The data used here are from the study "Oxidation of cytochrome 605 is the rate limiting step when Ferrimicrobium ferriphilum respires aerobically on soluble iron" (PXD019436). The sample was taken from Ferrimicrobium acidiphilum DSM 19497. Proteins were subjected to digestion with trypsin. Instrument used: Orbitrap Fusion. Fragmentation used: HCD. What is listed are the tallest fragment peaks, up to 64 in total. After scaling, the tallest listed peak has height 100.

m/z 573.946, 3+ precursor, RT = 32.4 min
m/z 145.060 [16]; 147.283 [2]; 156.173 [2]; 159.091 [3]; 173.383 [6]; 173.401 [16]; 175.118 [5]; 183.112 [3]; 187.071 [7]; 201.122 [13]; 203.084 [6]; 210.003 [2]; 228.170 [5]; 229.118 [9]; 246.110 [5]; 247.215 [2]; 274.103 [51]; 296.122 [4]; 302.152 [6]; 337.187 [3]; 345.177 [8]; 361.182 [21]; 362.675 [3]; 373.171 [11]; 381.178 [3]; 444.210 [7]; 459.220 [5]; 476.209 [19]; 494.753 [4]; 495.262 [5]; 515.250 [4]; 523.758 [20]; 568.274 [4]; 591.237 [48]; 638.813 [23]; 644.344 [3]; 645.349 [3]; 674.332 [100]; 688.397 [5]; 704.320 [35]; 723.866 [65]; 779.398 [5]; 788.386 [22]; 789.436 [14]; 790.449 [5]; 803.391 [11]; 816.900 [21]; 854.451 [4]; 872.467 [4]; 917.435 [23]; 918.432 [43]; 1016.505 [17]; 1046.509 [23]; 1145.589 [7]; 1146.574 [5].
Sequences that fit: {"SGEVAMVKDVLDDGER": "99%"}
Modifications: none
Chemical formula: C70H118N20O28S
Calculated mass: 1718.8145 Da
Matched intensity: 81%
Bond coverage: 13 of 15
From protein: AAA ATPase forming ring-shaped complexes (mpa, A0A0D8FXC0)
Protein positions: 150-165
Precursor neutral mass: 1718.816 Da
Residues the ladder does not order: K8-D9, G14-E15
Fragment ions: 145.06 b2 | 175.12 y1 | 187.07 internal GE | 201.12 internal EV-CO | 203.08 internal AM | 228.17 internal VK | 229.12 internal EV | 246.11 a3 | 274.10 b3 | 296.12 y5 2+ | 302.15 internal VAM | 345.18 a4 | 361.18 y3 | 373.17 b4 | 444.21 b5 | 459.22 b9 2+ | 476.21 y4 | 515.25 y9-NH3 2+ | 523.76 y9 2+ | 568.27 precursor-NH3 3+ | 591.24 y5 | 638.81 y11 2+ | 674.33 y12 2+ | 704.32 y6 | 723.87 y13 2+ | 788.39 y14 2+ | 803.39 y7 | 816.90 y15 2+ | 917.44 b9 | 1016.51 b10 | 1046.51 y9 | 1145.59 y10